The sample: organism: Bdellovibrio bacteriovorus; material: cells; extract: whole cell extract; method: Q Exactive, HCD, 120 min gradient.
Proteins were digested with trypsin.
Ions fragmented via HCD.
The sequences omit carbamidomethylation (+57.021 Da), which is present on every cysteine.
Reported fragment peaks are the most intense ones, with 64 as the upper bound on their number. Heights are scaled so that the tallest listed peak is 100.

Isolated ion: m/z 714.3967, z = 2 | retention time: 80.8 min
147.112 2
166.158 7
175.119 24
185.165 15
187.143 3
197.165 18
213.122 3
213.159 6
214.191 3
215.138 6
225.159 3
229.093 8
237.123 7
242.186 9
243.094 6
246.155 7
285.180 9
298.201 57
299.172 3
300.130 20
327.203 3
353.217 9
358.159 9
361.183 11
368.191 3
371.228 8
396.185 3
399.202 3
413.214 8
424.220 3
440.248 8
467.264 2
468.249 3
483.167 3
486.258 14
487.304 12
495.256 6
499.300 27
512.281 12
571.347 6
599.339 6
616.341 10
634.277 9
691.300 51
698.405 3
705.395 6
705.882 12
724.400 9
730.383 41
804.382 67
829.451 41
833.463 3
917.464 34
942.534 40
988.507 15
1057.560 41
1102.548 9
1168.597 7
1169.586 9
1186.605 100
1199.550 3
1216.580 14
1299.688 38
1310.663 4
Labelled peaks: y10 = 1186.605 | y7 = 829.451 | y6 = 730.383 | y9 = 1057.560 | y8 = 942.534 | y11 = 1299.688 | y1 = 175.119 | b4 = 486.258 | p-17^2 = 705.882 | y5 = 616.341 | b2 = 242.186 | y10-17 = 1169.586 | IED internal = 358.159 | b3-18 = 353.217 | b3 = 371.228 | y2 = 246.155 | y10-18 = 1168.597 | b5 = 599.339 | a5 = 571.347 | p-18^2 = 705.395 | b6 = 698.405 | a2 = 214.191 | b2-17 = 225.159 | b4-18 = 468.249
Top hit: KIEDLVNEQIAR
Match confidence: very strong, 99%
Modifications: none; Monoisotopic mass: 1426.7780 Da; Share of listed intensity explained: 48%; Bond coverage: 9 of 11; Residues the ladder does not order: E8-I10
Likely co-fragmented peptide: LVNNAILGGTDADR (2+), giving b2 = 213.159 | b3 = 327.203 | y3 = 361.183 | b5 = 512.281 | y6 = 634.277 | y7 = 691.300 | y8 = 804.382 | y9 = 917.464 | y10 = 988.507 | y11 = 1102.548